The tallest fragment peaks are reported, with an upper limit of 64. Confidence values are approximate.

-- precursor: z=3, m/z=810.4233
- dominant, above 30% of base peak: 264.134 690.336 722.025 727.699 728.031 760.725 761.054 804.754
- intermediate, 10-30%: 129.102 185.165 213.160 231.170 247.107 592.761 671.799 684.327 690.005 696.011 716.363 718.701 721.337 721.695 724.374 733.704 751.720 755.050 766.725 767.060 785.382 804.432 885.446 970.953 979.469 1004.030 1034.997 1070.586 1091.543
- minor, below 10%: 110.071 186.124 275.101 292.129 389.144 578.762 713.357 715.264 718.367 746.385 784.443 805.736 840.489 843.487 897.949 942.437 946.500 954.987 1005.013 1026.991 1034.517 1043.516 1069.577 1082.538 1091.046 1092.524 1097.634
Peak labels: [(804.754, "precursor-NH3 3+"), (264.134, "a2"), (1034.997, "b19-NH3 2+"), (213.160, "y2-H2O"), (231.170, "y2"), (979.469, "b18 2+"), (804.432, "precursor-H2O 3+"), (592.761, "b10-NH3 2+"), (970.953, "b18-NH3 2+"), (1091.543, "b20-NH3 2+"), (721.337, "b13-NH3 2+"), (785.382, "b14-NH3 2+"), (671.799, "b12-NH3 2+"), (292.129, "b2"), (1069.577, "y20 2+"), (840.489, "y16-H2O 2+"), (1034.517, "b19-H2O 2+"), (389.144, "b3-H2O"), (110.071, "imm(H)"), (1043.516, "b19 2+"), (715.264, "b6-NH3"), (275.101, "b2-NH3"), (1091.046, "b20-H2O 2+"), (843.487, "y8"), (942.437, "b17-NH3 2+")]
Sequence: QYDSTHGKFHGTVKAENGKLVI (low)
Measured neutral mass: 2428.248 Da

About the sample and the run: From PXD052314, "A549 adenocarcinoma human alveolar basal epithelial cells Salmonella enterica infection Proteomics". Organisms in this study: Escherichia coli and Homo sapiens. Experimental condition: strain: A549; material: cells. No protease digestion was performed before the peptides were measured. Fragmentation was carried out by HCD, with Orbitrap Exploris 480 as the instrument.